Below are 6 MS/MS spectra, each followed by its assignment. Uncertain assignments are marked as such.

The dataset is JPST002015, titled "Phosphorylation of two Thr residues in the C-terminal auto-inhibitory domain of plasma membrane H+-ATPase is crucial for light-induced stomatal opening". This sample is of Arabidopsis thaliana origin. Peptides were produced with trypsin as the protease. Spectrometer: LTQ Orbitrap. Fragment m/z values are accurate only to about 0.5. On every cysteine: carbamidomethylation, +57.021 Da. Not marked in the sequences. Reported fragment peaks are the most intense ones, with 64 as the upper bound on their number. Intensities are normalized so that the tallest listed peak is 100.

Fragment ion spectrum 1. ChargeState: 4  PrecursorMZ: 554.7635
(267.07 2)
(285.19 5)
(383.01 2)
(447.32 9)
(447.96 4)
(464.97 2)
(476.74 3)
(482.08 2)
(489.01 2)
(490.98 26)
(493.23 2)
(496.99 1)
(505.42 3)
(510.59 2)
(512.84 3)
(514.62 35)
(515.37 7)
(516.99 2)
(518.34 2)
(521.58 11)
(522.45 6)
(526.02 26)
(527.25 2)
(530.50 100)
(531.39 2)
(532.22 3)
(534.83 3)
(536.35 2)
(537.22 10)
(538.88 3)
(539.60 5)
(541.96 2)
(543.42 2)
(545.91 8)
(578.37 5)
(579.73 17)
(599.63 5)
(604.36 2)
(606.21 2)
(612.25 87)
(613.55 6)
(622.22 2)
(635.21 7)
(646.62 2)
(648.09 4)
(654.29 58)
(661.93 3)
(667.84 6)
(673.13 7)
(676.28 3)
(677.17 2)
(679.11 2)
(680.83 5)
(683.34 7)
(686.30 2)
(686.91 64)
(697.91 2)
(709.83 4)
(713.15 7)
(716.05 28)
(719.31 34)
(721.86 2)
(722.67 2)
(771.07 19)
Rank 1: ASGS[+79.9663]PPVPVM[+15.9949]HS[+79.9663]PPRPVTVK
Confidence: 75%
Other possibilities: AS[+79.9663]GSPPVPVM[+15.9949]HS[+79.9663]PPRPVTVK, 25%
The peaks do not settle the modification site.
Precursor neutral mass: 2215.025 Da
Matched peaks for the leading candidate:
285.19	b4-H3PO4
447.32	y8 2+
514.62	y13 3+
526.02	b15-H3PO4 3+
530.50	precursor-H3PO4 4+
543.42	y5
578.37	b7-H3PO4
579.73	y15 3+ or y16-H3PO4 3+
612.25	y16 3+
613.55	b12-H3PO4 2+
654.29	y18-H3PO4 3+
676.28	b7
677.17	b7 13C
686.91	y18 3+
716.05	y19 3+
771.07	y13 2+

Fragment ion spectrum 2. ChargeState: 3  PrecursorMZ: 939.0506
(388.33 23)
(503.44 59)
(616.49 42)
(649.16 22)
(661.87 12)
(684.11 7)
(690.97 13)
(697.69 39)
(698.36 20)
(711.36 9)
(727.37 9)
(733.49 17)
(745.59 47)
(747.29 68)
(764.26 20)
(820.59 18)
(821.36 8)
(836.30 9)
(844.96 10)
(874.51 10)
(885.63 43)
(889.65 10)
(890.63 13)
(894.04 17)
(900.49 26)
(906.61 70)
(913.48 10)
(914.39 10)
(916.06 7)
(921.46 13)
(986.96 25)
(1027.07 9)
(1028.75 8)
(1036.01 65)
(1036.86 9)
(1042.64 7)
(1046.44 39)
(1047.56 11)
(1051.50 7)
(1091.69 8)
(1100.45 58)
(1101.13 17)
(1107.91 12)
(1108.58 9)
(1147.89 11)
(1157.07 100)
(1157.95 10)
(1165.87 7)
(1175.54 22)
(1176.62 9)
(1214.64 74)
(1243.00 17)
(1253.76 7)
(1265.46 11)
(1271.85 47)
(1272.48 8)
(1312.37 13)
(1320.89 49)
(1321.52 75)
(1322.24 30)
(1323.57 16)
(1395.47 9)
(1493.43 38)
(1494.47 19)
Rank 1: IPEPS[+79.9663]VHS[+79.9663]EEEVFEDGEEIDGGVR
Confidence: 99%
Mass error: -0.4 ppm | Precursor neutral mass: 2814.130 Da
Matched peaks:
388.33	y4
503.44	y5
616.49	y6
649.16	b11-H3PO4 2+
661.87	y12 2+
697.69	b11 2+
711.36	y13 2+
727.37	y7-H2O
745.59	y7
747.29	b12 2+
836.30	b14-H3PO4 2+
874.51	y8
885.63	b14 2+
894.04	b15-H3PO4 2+
906.61	precursor-H3PO4 3+
913.48	y9-H2O
986.96	b17-H3PO4 2+
1027.07	b17-H2O 2+
1036.01	b17 2+
1046.44	y10
1047.56	y10 13C
1051.50	b18-H3PO4 2+
1091.69	b18-H2O 2+
1100.45	b18 2+
1107.91	b19-H3PO4 2+
1157.07	b19 2+
1165.87	b20-H3PO4 2+
1175.54	y11
1176.62	y11 13C
1214.64	b20 2+
1243.00	b21 2+
1265.46	b10
1271.85	b22 2+
1272.48	b23-H3PO4 2+
1320.89	b23 2+
1493.43	b12
1494.47	b12 13C

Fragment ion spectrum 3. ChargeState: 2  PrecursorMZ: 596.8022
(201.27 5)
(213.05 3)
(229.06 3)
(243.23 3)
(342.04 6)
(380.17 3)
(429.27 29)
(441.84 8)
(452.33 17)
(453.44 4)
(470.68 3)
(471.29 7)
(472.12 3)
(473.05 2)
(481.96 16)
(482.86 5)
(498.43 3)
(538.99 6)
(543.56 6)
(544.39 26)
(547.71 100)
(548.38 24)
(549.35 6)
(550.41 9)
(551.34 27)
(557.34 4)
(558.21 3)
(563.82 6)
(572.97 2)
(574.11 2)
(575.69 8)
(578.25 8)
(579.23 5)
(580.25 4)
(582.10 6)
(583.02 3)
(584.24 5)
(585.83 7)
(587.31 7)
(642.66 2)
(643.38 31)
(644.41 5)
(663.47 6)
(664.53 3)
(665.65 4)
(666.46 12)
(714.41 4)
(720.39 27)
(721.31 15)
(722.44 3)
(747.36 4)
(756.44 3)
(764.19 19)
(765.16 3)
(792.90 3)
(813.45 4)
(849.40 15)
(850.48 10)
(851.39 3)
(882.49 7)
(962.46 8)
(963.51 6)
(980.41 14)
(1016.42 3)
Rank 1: VLS[+79.9663]GLVDPNAK
Confidence: 99%
Mass error: -0.2 ppm | Precursor neutral mass: 1191.590 Da
Matched peaks:
213.05	b2
380.17	b3
429.27	y4
452.33	b5-H3PO4
453.44	b5-H3PO4 13C
481.96	y9-H2O 2+
544.39	y5
547.71	precursor-H3PO4 2+
550.41	b5
551.34	b6-H3PO4
643.38	y6
644.41	y6 13C
666.46	b7-H3PO4
756.44	y7
764.19	b7
765.16	b7 13C
813.45	y8
882.49	y9-H3PO4
962.46	y9-H2O
980.41	y9

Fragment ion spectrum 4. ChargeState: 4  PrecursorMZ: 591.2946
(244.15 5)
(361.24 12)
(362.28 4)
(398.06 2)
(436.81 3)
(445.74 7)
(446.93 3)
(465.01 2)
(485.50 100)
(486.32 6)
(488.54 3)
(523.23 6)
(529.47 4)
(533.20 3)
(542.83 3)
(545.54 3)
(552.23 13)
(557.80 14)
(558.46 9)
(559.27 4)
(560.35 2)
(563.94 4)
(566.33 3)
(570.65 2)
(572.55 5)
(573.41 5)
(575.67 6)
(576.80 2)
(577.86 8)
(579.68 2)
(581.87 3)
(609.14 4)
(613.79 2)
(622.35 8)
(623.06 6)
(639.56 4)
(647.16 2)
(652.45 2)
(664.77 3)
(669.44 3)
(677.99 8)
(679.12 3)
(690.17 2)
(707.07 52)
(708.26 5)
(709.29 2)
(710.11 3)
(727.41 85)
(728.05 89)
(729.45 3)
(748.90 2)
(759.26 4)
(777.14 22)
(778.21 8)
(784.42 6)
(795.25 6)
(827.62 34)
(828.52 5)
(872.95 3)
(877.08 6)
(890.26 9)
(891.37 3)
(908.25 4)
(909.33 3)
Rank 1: DQSDYVSIPIEGPYKPPHYR at M+1
Confidence: 90%
Precursor neutral mass: 2361.149 Da (M+1 peak)
Matched peaks:
244.15	b2
485.50	y12 3+
552.23	y14 3+
557.80	y9 2+
609.14	b5
622.35	y10 2+
669.44	y5
677.99	y17 3+
707.07	y18 3+
727.41	y12 2+
777.14	b7-H2O
795.25	b7
827.62	y14 2+
877.08	y15 2+
890.26	b8-H2O
908.25	b8
909.33	b8 13C

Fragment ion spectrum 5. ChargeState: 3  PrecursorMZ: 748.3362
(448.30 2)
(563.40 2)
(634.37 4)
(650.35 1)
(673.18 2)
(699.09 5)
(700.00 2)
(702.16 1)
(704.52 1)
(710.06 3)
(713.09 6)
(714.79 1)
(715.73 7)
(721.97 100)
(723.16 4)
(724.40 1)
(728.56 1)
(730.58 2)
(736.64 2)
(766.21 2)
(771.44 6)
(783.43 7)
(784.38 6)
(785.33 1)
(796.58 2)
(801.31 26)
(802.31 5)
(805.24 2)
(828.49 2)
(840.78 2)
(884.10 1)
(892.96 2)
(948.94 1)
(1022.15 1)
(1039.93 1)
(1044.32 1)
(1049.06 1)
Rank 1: SIEEENVPTTVDS[+79.9663]GAADTTVK
Confidence: 75%
Other possibilities: SIEEENVPTT[+79.9663]VDSGAADTTVK, 10%; SIEEENVPT[+79.9663]TVDSGAADTTVK, 10%
The peaks do not settle the modification site.
Precursor neutral mass: 2241.987 Da
Matched peaks for the leading candidate:
563.40	y5
634.37	y6
721.97	y14 2+
771.44	y15 2+
783.43	b7-H2O
801.31	b7
802.31	b7 13C
828.49	y16 2+
892.96	y17 2+

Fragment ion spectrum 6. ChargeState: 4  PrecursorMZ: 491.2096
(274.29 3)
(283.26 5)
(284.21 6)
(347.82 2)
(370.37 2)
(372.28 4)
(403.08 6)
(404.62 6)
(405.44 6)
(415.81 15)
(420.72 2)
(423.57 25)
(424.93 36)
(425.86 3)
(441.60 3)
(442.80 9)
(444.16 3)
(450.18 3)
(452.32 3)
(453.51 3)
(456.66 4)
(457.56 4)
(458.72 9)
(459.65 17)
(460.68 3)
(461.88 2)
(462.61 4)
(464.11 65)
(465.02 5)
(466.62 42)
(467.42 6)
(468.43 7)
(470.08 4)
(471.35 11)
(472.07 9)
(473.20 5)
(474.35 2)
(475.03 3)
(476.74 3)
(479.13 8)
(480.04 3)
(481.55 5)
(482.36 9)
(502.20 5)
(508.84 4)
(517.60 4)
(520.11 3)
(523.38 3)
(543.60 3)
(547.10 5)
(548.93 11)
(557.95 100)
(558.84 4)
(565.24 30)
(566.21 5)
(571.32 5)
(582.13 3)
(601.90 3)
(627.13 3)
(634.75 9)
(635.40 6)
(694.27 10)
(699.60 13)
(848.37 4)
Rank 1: SHTTGHS[+79.9663]VVQPGECTER
Confidence: 45%
Other possibilities: S[+79.9663]HTTGHSVVQPGECTER, 35%; SHT[+79.9663]TGHSVVQPGECTER, 5%
The peaks do not settle the modification site.
Precursor neutral mass: 1960.809 Da
Matched peaks for the leading candidate:
423.57	b12 3+
424.93	y7 2+
466.62	precursor-H3PO4 4+
508.84	b10-H3PO4 2+
548.93	b10-H2O 2+
557.95	b10 2+
565.24	y4
566.21	y4 13C
634.75	b12 2+
694.27	y5
699.60	b13 2+
848.37	y7